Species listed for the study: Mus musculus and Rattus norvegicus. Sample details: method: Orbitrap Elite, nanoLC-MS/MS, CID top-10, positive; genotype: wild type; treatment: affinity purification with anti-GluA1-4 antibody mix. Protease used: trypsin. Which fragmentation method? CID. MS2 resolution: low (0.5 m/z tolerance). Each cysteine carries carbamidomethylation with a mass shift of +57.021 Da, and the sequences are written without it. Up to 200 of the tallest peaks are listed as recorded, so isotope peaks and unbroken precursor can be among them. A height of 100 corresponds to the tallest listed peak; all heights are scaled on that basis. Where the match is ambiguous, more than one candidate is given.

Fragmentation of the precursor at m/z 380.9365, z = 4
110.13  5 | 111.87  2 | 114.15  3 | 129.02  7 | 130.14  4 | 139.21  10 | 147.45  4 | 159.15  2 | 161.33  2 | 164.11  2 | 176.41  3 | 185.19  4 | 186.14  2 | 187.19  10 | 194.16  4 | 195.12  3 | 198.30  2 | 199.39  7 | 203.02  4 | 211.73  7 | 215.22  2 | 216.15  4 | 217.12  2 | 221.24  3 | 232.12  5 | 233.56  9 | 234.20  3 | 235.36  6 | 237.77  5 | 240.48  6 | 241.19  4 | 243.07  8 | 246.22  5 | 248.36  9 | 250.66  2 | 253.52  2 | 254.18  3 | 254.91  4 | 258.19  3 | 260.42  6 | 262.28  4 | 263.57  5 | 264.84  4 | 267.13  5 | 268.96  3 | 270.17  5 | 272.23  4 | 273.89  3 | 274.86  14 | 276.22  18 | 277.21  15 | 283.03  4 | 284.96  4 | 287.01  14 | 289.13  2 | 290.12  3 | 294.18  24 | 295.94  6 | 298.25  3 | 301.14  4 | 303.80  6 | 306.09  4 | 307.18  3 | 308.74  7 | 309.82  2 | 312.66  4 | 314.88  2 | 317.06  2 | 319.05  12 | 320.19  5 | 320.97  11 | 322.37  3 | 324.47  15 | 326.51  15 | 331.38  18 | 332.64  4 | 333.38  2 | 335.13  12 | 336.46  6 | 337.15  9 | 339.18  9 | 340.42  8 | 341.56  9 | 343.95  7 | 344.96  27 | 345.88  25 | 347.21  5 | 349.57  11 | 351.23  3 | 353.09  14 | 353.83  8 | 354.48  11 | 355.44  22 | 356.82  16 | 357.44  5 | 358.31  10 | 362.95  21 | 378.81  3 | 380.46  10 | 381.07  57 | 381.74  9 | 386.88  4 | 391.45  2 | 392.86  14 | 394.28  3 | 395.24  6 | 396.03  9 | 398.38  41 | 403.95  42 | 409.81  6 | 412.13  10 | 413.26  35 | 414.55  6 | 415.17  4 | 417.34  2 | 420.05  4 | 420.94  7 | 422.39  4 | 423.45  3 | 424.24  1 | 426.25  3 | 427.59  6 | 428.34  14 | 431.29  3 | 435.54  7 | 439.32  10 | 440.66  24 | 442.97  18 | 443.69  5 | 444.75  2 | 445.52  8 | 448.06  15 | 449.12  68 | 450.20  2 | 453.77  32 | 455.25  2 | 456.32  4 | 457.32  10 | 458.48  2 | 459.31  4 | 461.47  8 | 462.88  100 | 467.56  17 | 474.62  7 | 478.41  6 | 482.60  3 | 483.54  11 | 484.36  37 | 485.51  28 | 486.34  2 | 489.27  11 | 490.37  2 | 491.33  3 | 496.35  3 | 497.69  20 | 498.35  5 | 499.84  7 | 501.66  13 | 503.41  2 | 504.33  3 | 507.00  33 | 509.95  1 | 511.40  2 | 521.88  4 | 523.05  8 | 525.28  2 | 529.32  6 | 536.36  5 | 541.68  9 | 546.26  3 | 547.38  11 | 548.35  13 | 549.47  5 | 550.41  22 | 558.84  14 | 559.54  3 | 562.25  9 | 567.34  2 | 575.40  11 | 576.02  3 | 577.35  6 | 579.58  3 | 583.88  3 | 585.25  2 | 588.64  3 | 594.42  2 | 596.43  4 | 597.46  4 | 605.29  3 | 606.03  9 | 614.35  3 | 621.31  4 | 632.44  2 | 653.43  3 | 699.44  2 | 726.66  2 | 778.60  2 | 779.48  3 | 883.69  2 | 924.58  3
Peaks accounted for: 276.22 y2 +TR; 413.26 y3 +H; 484.36 y4 +A; 449.12 y8++; 507.00 y9++ +D; 550.41 y10++ +S; 294.18 b2 +RH; 398.38 b7++; 462.88 b8++ +E; 453.77 b8-H2O++; 110.13 H immonium
Peptide call: RHQSDGNEIAHTR
Estimated confidence: high, 99%
Not ruled out: none close
Molecular formula: C60H97N25O22 | Bonds covered: 9 of 12 | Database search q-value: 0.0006 | Measured neutral mass: 1519.717 Da